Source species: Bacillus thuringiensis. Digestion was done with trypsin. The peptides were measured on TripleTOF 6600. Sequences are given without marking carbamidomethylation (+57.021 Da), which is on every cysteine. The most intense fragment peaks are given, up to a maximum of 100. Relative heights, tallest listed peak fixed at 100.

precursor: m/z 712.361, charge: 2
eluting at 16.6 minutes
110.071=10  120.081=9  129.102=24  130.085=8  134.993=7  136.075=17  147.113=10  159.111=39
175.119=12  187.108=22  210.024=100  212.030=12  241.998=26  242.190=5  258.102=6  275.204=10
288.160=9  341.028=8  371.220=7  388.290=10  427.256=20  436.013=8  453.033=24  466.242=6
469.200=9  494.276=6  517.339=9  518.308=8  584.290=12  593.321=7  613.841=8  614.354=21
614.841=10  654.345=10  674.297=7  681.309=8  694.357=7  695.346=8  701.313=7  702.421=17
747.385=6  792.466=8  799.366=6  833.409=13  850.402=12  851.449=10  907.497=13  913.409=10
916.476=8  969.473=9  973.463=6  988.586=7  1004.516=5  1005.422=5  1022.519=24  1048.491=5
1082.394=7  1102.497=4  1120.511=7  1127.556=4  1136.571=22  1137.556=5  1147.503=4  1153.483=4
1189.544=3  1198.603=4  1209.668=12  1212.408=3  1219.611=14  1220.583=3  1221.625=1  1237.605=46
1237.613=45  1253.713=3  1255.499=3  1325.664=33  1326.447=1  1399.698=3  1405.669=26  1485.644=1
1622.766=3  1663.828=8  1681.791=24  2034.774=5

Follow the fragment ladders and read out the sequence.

The precursor sits at m/z 712.361 with charge 2+, so the neutral mass is 1422.707 Da.

Beginning at water plus a proton (19.018), read the y ions from the C-terminus:
y1 147.113: +128.095 = K
y2 275.204: +128.091 = K
y3 388.290: +113.086 = L/I
y4 517.339: +129.049 = E
y6 792.466: +275.127 = maybe F + Q, or K + M(+15.99); order not shown
y7 907.497: +115.031 = D
y8 1022.519: +115.022 = D
y9 1136.571: +114.052 = N
y10 1237.605: +101.034 = T
Final y -> MH+: 186.11 = maybe S + V; order not shown

The b series goes from the N-terminus, and its starting value is a proton (1.007):
b2 187.108: +186.101 = maybe S + V; order not shown
b3 288.160: +101.052 = T

Putting the steps together: <gap 186.101>TNDD<gap 275.127>ELKK. This is not a full sequence. Read L as L or I.

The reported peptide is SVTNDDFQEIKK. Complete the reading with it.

186.101: SV, 186.100 by calculation
275.127: FQ, 275.127 by calculation
Whole peptide: calculated 1422.699 Da, measured 1422.707.

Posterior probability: 0.99
Peak assignments: F immonium (120.08); y1-H2O (129.10); y1-NH3 (130.09); y1 (147.11); a2 (159.11); b2 (187.11); y2 (275.20); b3 (288.16); y3 (388.29); y4 (517.34); y6 (792.47); y7 (907.50); y8-H2O (1004.52); y8 (1022.52); y9 (1136.57); y10-H2O (1219.61); y10-NH3 (1220.58); y10 (1237.61)